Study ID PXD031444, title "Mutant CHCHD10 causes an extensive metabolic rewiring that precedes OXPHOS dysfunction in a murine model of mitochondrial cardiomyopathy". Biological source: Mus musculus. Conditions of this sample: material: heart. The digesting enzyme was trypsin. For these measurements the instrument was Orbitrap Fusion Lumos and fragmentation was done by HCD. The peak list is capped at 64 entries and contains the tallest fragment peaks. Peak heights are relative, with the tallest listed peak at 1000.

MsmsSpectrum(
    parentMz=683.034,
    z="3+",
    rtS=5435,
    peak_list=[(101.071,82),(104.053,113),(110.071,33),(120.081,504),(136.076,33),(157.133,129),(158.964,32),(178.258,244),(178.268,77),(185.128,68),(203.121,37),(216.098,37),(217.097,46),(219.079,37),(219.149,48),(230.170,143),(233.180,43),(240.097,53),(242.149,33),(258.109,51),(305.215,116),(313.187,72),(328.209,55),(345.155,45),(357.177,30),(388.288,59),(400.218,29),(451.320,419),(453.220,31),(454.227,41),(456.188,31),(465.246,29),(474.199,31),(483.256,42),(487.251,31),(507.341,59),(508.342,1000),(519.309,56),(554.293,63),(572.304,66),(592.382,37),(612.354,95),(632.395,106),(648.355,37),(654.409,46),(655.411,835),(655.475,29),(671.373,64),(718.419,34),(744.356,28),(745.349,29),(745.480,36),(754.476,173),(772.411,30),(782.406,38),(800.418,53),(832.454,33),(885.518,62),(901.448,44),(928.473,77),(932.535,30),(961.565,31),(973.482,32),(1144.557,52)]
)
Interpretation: ALQSTAVEQFSMVFGK(+304.21) 99%
Modifications: a TMTpro tag on K16; Calculated monoisotopic mass: 2046.0781 Da; Intensity explained: 70%; Cleavages seen: 12 of 15; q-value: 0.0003; Protein match: Atypical kinase COQ8A, mitochondrial (Coq8a, Q60936)
Ions assigned:
101.071	immonium Q
104.053	immonium M
120.081	immonium F
157.133	a2
185.128	b2
216.098	internal QS
219.079	internal SM
240.097	internal EQ-H2O
242.149	internal LQ
258.109	internal EQ
305.215	intact tag
313.187	b3
328.209	y3++
357.177	internal VEQ
400.218	b4
451.320	y1
483.256	b5-H2O
508.342	y2
554.293	b6-H2O
572.304	b6
655.411	y3
671.373	b7
754.476	y4
782.406	b8-H2O
800.418	b8
885.518	y5
928.473	b9
1144.557	b11-H2O